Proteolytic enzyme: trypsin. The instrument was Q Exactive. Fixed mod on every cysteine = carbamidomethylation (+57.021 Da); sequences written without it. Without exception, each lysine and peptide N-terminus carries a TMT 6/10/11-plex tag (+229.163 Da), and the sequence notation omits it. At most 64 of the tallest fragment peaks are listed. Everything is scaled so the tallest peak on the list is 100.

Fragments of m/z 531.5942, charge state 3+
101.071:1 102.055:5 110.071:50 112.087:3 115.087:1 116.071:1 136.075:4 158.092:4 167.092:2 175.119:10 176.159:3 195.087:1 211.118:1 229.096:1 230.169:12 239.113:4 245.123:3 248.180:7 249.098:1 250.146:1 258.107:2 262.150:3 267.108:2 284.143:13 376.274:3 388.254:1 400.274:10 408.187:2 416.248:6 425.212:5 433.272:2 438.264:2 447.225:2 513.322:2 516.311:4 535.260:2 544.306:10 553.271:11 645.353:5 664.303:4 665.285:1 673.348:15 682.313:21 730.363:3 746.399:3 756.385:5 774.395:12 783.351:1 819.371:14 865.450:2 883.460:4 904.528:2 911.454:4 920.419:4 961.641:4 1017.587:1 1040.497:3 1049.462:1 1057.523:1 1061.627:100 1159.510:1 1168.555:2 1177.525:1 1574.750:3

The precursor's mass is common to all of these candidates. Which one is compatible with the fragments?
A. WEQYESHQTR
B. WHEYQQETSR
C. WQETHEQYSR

(C)

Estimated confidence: 99%
Matched peaks: 101.07 is Q immonium; 102.06 is E immonium; 110.07 is H immonium; 112.09 is R-NH3 immonium; 136.08 is Y immonium; 158.09 is y1-NH3; 175.12 is y1; 211.12 is int TH-CO; 230.17 is cleaved tag; 239.11 is int TH; 245.12 is y2-NH3; 249.10 is int HE-H2O; 258.11 is int QE; 262.15 is y2; 267.11 is int HE; 388.25 is a1; 408.19 is y3-NH3; 416.25 is b1; 425.21 is y3; 447.23 is b5-H2O 2+; 516.31 is a2; 535.26 is y4-H2O; 544.31 is b2; 553.27 is y4; 645.35 is a3; 664.30 is y5-H2O; 665.29 is y5-NH3; 673.35 is b3; 682.31 is y5; 746.40 is a4; 756.39 is b4-H2O; 774.40 is b4; 819.37 is y6; 883.46 is a5; 911.45 is b5; 920.42 is y7; 1040.50 is b6; 1049.46 is y8; 1159.51 is y9-H2O; 1168.56 is b7; 1177.53 is y9